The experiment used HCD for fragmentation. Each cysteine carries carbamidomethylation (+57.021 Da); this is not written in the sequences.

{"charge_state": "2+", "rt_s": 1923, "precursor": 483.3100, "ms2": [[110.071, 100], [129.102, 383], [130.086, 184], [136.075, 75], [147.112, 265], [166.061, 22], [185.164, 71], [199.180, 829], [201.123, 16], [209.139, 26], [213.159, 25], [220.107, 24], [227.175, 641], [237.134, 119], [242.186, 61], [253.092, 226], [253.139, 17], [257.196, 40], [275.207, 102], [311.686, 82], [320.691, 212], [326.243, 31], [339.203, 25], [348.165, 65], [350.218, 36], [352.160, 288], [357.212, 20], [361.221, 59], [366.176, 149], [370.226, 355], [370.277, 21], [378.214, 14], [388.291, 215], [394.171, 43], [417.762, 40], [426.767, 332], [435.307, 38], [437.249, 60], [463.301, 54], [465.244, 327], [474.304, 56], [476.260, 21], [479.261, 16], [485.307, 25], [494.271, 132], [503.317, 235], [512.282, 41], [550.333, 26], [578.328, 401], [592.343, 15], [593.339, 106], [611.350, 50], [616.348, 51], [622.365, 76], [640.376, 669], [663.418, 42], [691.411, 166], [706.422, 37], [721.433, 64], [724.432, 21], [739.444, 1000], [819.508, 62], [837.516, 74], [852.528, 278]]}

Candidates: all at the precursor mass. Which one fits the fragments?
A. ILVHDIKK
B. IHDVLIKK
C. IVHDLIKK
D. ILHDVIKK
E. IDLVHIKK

A, peptide ILVHDIKK. Matches among the b and y ions: 16 for A, 10 for B, 11 for C, 12 for D and 8 for E.

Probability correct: 0.99
Assignments: 739.444 is y6+, 199.180 is a2+, 640.376 is y5+, 227.175 is b2+, 578.328 is b5+, 129.102 is y1-H2O+, 370.226 is y6++, 426.767 is y7++, 465.244 is int(LVHD), 352.160 is int(VHD), 852.528 is y7+, 147.112 is y1+, 503.317 is y4+, 253.092 is int(HD), 388.291 is y3+, 320.691 is y5++, 130.086 is y1-NH3+, 691.411 is b6+, 366.176 is int(HDI), 494.271 is int(HDIK), 237.134 is int(VH), 275.207 is y2+, 110.071 is imm. H, 311.686 is y5-H2O++, 622.365 is y5-H2O+, 185.164 is int(LV-CO), 721.433 is y6-H2O+, 819.508 is b7+, 242.186 is int(IK), 361.221 is y6-H2O++, 474.304 is parent-H2O++, 463.301 is b4+, 663.418 is a6+, 257.196 is y2-H2O+, 417.762 is y7-H2O++, 435.307 is a4+, 350.218 is int(LVH), 326.243 is b3+, 209.139 is int(VH-CO), 550.333 is a5+, 485.307 is y4-H2O+, 213.159 is int(LV), 357.212 is int(DIK)